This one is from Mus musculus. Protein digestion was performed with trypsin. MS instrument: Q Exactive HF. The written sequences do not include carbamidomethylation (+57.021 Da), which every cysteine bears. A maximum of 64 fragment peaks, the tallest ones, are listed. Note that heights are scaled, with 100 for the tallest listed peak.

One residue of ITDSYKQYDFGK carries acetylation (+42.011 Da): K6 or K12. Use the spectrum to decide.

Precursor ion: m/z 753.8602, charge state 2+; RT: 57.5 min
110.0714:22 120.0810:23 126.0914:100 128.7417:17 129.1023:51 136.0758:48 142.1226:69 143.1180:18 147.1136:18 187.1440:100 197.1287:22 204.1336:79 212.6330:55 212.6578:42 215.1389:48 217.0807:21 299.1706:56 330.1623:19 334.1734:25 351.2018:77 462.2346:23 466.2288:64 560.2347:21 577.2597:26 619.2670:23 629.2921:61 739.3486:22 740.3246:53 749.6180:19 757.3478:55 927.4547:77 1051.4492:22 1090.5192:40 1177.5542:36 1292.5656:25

Checked against y2 at 204.1336, y3 at 351.2018 and y4 at 466.2288: K6 fits, no fit for K12. The modification resides on K6; written in full, ITDSYK(+42.01)QYDFGK.

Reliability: 0.99
Peaks accounted for: F immonium (120.0810); K(ac)-17 immonium (126.0914); y1-18 (129.1023); Y immonium (136.0758); K(ac) immonium (143.1180); y1 (147.1136); a2 (187.1440); b2-18 (197.1287); y2 (204.1336); b2 (215.1389); internal TD (217.0807); internal K(+42.01)Q (299.1706); b3 (330.1623); y3-17 (334.1734); y3 (351.2018); internal YK(+42.01)Q (462.2346); y4 (466.2288); internal K(+42.01)QYD (577.2597); y5 (629.2921); y6-17 (740.3246); y6 (757.3478); y7 (927.4547); y8 (1090.5192); y9 (1177.5542); y10 (1292.5656)